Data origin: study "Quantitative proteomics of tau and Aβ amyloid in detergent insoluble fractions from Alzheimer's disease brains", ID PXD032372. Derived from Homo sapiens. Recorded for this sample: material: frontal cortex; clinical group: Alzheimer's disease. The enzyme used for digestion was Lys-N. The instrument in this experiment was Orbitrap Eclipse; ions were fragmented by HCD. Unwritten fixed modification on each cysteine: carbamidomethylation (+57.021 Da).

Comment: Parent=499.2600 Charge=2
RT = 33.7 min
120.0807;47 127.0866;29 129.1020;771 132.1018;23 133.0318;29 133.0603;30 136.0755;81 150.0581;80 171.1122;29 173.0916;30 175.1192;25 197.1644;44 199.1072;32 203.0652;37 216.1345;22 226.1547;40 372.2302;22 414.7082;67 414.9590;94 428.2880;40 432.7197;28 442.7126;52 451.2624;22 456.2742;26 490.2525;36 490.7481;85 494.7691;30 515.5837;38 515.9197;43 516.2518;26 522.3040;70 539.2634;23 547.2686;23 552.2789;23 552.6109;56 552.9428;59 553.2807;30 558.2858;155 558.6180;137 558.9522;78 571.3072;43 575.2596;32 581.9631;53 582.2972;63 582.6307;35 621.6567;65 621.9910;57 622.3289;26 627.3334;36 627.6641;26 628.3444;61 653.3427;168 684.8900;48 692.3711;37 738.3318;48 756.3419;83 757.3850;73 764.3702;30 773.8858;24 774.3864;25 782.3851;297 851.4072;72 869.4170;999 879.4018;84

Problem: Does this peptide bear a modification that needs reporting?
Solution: None.

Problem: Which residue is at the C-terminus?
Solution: L/I, that is, leucine or isoleucine.

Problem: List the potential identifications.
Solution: KSEMARYL
Match probability: 99%
Runners-up: none in contention

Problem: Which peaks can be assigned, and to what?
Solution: y1 132.1018 | y3 451.2624 | y4 522.3040 | y5 653.3427 | y6 782.3851 | y7 869.4170 | b2 216.1345 | y6-H2O 764.3702 | y7-H2O 851.4072 | b2-NH3 199.1072 | p-H2O++ 490.2525 | p-NH3++ 490.7481 | Imm-Y 136.0755

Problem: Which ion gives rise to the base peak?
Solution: The peak at m/z 869.4170 belongs to y7, i.e. the last 7 residues (SEMARYL), charge 1+.

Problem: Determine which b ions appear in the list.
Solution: b2.